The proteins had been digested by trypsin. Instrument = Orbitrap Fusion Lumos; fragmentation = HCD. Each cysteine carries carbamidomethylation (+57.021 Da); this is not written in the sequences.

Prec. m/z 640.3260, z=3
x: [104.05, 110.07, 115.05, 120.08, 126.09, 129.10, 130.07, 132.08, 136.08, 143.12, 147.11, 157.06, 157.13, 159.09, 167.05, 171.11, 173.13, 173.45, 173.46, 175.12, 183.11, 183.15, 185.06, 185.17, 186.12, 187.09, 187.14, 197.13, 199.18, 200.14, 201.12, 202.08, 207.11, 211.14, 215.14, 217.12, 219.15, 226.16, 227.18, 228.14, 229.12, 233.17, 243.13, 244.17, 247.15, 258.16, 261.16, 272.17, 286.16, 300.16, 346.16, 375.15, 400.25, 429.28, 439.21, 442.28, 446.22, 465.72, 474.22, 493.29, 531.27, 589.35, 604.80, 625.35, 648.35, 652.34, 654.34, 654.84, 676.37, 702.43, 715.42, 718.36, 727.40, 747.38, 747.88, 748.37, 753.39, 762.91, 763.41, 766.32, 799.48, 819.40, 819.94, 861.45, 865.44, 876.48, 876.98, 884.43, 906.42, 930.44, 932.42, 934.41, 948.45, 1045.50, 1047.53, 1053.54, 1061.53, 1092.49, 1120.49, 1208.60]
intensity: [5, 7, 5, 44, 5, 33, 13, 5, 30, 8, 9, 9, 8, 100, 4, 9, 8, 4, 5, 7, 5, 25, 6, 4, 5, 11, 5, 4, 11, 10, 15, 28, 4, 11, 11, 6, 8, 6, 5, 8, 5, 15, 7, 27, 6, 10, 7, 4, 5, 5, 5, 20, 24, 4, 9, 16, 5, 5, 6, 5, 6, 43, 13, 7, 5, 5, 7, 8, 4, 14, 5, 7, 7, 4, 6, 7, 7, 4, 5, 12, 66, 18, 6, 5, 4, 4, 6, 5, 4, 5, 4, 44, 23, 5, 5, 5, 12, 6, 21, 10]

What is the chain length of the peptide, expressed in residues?
17 amino acid residues.

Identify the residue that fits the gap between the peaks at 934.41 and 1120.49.
That is a gap of 186.08, so it matches tryptophan (W) (residue mass 186.08).

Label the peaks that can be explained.
m/z 175.12: y1
m/z 272.17: y2
m/z 442.28: y4
m/z 589.35: y5
m/z 702.43: y6
m/z 799.48: y7
m/z 400.25: y7^2
m/z 493.29: y8^2
m/z 439.21: b4
m/z 766.32: b7
m/z 934.41: b9
m/z 1120.49: b10
m/z 906.42: a9
m/z 1092.49: a10
m/z 104.05: M immonium
m/z 110.07: H immonium
m/z 120.08: F immonium
m/z 159.09: W immonium

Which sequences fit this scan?
MGIHPDDPAWPIFGLPR, probability 99%

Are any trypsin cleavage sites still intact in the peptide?
None present.

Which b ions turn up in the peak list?
b4, b7, b9 and b10.

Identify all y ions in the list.
y1, y2, y4, y5, y6, y7 and y8.

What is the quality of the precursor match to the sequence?
The deviation from the calculated m/z of 640.3259 is +0.1 ppm.